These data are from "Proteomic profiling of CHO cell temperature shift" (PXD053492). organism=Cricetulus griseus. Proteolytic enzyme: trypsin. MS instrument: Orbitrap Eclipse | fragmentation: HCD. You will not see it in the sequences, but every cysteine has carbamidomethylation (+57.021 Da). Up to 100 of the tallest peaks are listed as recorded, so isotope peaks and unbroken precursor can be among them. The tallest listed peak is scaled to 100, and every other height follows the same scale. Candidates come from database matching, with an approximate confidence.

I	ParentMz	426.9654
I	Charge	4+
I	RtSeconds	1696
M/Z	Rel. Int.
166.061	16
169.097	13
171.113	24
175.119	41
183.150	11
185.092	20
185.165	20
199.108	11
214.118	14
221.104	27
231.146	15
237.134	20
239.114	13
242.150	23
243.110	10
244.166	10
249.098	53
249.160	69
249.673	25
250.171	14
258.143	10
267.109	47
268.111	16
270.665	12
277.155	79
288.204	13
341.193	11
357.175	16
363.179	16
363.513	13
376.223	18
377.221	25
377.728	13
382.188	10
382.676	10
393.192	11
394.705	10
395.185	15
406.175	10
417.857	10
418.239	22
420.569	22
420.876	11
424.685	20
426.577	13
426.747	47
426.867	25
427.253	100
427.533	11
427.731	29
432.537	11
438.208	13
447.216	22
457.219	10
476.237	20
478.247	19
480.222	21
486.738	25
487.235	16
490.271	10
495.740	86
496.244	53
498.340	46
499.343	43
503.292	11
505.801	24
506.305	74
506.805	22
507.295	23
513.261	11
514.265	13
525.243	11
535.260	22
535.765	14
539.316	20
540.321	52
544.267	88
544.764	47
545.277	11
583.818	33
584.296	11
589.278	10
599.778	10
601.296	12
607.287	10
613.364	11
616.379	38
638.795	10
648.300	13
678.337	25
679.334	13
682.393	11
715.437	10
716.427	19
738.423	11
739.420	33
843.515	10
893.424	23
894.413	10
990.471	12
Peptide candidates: {"YLVNQPPSQAEHGHK": 0.99}
Modifications: none; Calculated monoisotopic mass: 1703.8380 Da; Error: -3.2 ppm; Neutral mass: 1703.832 Da
Fragment assignments:
| m/z | ion |
|---|---|
| 249.160 | a2 |
| 277.155 | b2 |
| 341.193 | y3 |
| 363.179 | y10^3 |
| 363.513 | y10^3+i |
| 376.223 | b3 |
| 395.185 | y7-NH3^2 |
| 438.208 | y8-H2O^2 |
| 447.216 | y8^2 |
| 478.247 | y4 |
| 486.738 | y9-H2O^2 |
| 490.271 | b4 |
| 495.740 | y9^2 |
| 496.244 | y9^2+i |
| 535.260 | y10-H2O^2 |
| 535.765 | y10-H2O^2+i |
| 544.267 | y10^2 |
| 544.764 | y10^2+i |
| 589.278 | y5-H2O |
| 599.778 | y11-NH3^2 |
| 601.296 | b5-NH3 |
| 607.287 | y5 |
| 678.337 | y6 |
| 679.334 | y6+i |
| 893.424 | y8 |
| 990.471 | y9 |